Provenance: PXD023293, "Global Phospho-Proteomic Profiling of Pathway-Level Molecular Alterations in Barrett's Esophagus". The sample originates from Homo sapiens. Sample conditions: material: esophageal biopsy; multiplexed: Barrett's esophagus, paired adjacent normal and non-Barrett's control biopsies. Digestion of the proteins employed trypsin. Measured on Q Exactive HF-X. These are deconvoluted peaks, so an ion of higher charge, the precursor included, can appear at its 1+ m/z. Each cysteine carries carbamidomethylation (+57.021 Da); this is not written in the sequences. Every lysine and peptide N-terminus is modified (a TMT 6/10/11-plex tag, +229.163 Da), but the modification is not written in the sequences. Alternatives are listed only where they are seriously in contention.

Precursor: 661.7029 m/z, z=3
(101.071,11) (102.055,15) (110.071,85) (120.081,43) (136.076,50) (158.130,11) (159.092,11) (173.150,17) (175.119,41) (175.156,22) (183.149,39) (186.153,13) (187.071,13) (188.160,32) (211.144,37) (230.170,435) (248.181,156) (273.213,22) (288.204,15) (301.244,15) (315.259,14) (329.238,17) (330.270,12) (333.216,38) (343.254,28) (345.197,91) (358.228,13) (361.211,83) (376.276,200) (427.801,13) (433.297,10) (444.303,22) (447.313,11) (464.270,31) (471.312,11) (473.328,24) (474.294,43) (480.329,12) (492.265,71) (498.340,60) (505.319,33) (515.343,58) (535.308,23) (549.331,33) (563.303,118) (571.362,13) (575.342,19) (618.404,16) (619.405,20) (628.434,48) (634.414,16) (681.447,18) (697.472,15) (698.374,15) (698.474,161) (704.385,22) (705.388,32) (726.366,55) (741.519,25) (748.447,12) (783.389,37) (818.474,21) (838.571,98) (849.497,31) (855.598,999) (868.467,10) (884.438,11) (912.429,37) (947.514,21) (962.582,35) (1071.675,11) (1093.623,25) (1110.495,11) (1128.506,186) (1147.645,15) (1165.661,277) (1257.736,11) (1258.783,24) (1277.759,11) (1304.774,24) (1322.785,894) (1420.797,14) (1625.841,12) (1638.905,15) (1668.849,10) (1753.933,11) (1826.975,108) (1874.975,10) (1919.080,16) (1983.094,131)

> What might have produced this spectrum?
DFAYGETDPLIRK 99%

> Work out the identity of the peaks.
102.055 (immonium E) | 120.081 (immonium F) | 136.076 (immonium Y) | 230.170 (tag ion) | 345.197 (b1) | 376.276 (y1) | 464.270 (a2) | 480.329 (int PLIR) | 492.265 (b2) | 535.308 (a3) | 563.303 (b3) | 628.434 (y3-NH3) | 698.374 (a4) | 726.366 (b4) | 741.519 (y4-NH3) | 783.389 (b5) | 838.571 (y5-NH3) | 855.598 (y5) | 884.438 (a6) | 912.429 (b6) | 1071.675 (y7) | 1110.495 (b8-H2O) | 1128.506 (b8) | 1257.736 (y9) | 1420.797 (y10) | 1638.905 (y12) | 1983.094 (precursor)

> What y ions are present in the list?
y1, y5, y7, y9, y10 and y12.

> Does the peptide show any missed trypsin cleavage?
n = 1; after R12.